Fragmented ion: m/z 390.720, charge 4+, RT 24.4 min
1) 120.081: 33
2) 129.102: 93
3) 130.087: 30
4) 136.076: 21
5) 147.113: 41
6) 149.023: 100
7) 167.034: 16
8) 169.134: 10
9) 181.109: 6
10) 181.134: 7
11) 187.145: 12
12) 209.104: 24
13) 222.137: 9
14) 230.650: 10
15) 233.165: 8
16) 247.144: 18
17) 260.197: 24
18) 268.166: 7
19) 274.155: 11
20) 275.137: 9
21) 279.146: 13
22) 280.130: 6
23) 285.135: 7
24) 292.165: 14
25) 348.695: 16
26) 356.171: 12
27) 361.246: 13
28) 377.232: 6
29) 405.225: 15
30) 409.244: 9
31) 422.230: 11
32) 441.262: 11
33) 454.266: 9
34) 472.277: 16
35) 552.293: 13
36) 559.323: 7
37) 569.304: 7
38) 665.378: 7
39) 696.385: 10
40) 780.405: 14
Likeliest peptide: KYPVAHFIDQTLK
How sure: 99%
Lower-ranked matches: nothing close
Modifications: none | Formula: C74H114N18O19 | Explained intensity: 57% | Bonds covered: 7 of 12 | Protein: Plasma protease C1 inhibitor (SERPING1, P05155) | Protein's organism: Homo sapiens | Neutral mass: 1558.851 Da | Stretches of unproven order: K1-Y2, P3-A5, I8-Q10
Identified fragments: imm F (120.081); y1-H2O (129.102); y1-NH3 (130.087); imm Y (136.076); y1 (147.113); y2 (260.197); internal PVA (268.166); b2-H2O (274.155); b2-NH3 (275.137); b2 (292.165); b6++ (348.695); internal AHF (356.171); y3 (361.246); internal PVAH (405.225); b7++ (422.230); y4-NH3 (472.277); internal PVAHF (552.293); b5 (559.323); internal PVAHFI (665.378); b6 (696.385)

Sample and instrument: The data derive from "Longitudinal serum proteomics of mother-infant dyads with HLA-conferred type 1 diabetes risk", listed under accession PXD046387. The biological source of the sample is Homo sapiens. Experimental condition: material: cord blood serum; clinical group: HLA-conferred type 1 diabetes risk; time: birth. Protease: trypsin. For these measurements the instrument was Q Exactive HF and fragmentation was done by HCD.